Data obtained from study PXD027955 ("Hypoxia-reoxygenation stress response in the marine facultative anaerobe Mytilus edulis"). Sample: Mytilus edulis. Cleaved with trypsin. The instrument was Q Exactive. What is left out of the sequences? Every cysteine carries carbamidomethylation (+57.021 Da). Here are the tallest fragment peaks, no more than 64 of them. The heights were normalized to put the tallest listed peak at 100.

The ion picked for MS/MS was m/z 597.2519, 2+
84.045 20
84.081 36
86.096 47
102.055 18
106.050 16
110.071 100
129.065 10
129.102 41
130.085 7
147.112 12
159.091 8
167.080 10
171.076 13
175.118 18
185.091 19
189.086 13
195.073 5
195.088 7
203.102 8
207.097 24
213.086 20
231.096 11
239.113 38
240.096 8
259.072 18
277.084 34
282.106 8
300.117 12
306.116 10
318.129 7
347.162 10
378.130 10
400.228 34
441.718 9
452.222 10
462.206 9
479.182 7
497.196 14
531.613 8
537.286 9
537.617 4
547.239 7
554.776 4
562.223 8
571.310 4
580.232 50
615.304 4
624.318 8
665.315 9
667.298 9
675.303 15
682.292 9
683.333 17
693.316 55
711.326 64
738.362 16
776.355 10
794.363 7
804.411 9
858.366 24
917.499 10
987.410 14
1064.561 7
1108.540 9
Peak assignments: 84.045 (immonium E-H2O) | 86.096 (immonium L/I) | 102.055 (immonium E) | 106.050 (y1) | 110.071 (immonium H) | 189.086 (y2-H2O) | 203.102 (int(TE-CO)) | 207.097 (y2) | 213.086 (int(TE-H2O)) | 231.096 (int(TE)) | 239.113 (b2) | 259.072 (int(M[Oxidation]E-H2O)) | 277.084 (int(M[Oxidation]E)) | 318.129 (y3-H2O) | 347.162 (b6-H2O^2) | 378.130 (int(M[Oxidation]ET)) | 479.182 (b4-H2O) | 497.196 (b4) | 580.232 (b5-H2O) | 683.333 (a6) | 693.316 (b6-H2O) | 711.326 (b6) | 794.363 (b7-CH4SO) | 858.366 (b7) | 987.410 (b8)
Best match: HTEETIM[Oxidation]ETS
Chance of being right: 99%
Precursor error: -2.1 ppm
Explained intensity: 59%
Precursor neutral mass: 1192.489 Da
Order not shown by the fragments: H1-T2, T5-I6